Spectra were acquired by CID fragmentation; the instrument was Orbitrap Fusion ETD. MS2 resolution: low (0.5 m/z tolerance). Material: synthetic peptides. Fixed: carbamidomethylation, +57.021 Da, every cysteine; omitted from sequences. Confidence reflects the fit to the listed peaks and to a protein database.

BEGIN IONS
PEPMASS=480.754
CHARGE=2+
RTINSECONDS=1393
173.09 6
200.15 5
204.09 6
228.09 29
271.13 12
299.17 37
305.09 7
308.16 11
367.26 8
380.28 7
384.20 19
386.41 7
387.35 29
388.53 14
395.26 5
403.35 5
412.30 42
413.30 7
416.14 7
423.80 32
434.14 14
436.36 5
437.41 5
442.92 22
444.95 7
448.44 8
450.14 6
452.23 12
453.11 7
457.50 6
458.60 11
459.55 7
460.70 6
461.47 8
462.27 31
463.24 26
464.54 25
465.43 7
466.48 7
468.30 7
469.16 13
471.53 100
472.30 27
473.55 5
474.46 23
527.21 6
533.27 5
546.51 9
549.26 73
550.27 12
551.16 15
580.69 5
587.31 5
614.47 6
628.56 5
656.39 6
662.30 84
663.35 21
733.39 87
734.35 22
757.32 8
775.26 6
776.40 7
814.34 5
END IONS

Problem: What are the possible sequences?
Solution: GGIALDETGK
P(correct): 99%

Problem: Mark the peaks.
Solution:
200.15 a3
204.09 y2
228.09 b3
271.13 a4
299.17 b4
305.09 y3
412.30 b5
413.30 b5 13C
416.14 y4-18
423.80 y8^2
434.14 y4
452.23 y9^2
471.53 parent-18^2
527.21 b6
549.26 y5
550.27 y5 13C
656.39 b7
662.30 y6
663.35 y6 13C
733.39 y7
734.35 y7 13C
757.32 b8
814.34 b9